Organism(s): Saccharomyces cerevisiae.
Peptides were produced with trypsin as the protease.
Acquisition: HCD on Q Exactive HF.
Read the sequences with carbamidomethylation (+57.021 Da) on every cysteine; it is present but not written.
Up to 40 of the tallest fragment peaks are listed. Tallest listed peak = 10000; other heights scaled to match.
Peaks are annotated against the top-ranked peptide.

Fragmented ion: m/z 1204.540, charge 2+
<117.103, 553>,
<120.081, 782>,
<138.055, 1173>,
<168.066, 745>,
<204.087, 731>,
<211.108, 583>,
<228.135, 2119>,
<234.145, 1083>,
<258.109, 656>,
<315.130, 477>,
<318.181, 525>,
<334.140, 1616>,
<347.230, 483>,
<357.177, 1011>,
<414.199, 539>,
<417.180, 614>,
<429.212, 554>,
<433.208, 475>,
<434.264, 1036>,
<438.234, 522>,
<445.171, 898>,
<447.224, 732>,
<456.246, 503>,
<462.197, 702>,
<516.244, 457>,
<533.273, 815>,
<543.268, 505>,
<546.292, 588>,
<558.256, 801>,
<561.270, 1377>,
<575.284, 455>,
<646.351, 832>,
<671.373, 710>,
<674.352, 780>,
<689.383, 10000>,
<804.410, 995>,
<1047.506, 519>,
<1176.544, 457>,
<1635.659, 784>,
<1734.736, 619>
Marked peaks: imm(F) at 120.081, b2-NH3 at 211.108, b2 at 228.135, y2 at 234.145, int(QE) at 258.109, int(QEG) at 315.130, int(GFI) at 318.181, int(EGF) at 334.140, y3 at 347.230, b3 at 357.177, b4 at 414.199, y4 at 434.264, int(EGFI) at 447.224, int(PGTSI) at 456.246, int(QEGF) at 462.197, a5 at 533.273, b5 at 561.270, y7-H2O at 671.373, b6 at 674.352, y7 at 689.383, y8 at 804.410, y10 at 1047.506, y11 at 1176.544, y15 at 1635.659, y16 at 1734.736
Proposed peptide: VQEGFIVNDDDENEDPGTSISK [99%]
Mods: none; Matched intensity: 75%; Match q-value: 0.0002; Protein's organism: Saccharomyces cerevisiae; Measured neutral mass: 2407.065 Da; Order not fixed by the main ion series: V1-Q2, N8-D11, N13-E14, P16-T18, S21-K22